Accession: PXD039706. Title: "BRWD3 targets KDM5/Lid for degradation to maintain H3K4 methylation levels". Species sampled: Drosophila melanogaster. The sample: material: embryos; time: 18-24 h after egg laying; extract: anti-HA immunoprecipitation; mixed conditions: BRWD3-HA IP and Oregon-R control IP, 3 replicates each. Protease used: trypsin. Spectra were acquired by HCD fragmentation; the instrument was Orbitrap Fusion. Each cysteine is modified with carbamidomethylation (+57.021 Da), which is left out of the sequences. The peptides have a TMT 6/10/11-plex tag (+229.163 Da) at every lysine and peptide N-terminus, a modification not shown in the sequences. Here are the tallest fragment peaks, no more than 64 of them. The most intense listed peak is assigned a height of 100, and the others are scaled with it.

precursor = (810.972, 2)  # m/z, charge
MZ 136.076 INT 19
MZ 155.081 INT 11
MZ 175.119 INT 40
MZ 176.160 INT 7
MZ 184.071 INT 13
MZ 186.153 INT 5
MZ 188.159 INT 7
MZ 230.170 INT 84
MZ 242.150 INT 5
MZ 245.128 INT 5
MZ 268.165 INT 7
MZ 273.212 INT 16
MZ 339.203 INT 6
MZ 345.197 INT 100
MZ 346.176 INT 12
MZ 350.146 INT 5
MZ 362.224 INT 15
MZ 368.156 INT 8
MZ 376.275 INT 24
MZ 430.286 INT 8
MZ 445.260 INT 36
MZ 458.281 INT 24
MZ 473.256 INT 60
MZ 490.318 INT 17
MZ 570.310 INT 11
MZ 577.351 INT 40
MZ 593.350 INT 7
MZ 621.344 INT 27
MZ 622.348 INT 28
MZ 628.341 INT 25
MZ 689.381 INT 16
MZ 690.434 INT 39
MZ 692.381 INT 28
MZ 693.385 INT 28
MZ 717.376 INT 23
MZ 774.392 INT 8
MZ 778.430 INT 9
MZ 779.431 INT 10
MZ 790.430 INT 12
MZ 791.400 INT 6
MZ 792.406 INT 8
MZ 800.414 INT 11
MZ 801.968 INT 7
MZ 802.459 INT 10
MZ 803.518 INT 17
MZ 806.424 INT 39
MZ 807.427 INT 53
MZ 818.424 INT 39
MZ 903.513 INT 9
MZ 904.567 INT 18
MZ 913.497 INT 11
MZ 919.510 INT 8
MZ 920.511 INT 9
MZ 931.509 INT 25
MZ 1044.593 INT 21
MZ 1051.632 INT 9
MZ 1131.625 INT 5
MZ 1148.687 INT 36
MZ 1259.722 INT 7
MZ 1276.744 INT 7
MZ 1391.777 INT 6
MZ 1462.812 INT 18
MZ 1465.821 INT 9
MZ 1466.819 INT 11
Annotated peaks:
376.275 y1 +K
490.318 y2 +N
577.351 y3 +S
690.434 y4 +L
803.518 y5 +I
904.567 y6 +T
1051.632 y7 +F
1148.687 y8 +P
1276.744 y9 +Q
345.197 b1 +D
473.256 b2 +Q
570.310 b3 +P
717.376 b4 +F
818.424 b5 +T
931.509 b6 +I
1044.593 b7 +L
1131.625 b8 +S
1259.722 y9-NH3
800.414 b5-H2O
913.497 b6-H2O
445.260 a2
689.381 a4
790.430 a5
903.513 a6
801.968 parent-H2O++
802.459 parent-NH3++
245.128 int PF
346.176 int PFT
230.170 whole tag
Candidate sequences:
1) DQPFTILSNK | confident
PTMs: only the fixed ones | Molecular formula: C68[13C]8H123N15[15N]2O21 | Explained intensity: 57% | Backbone bonds with an ion: 9 of 9 | Source protein: Proteasome subunit alpha type-1 (Prosalpha6, P12881) | Precursor neutral mass: 1619.929 Da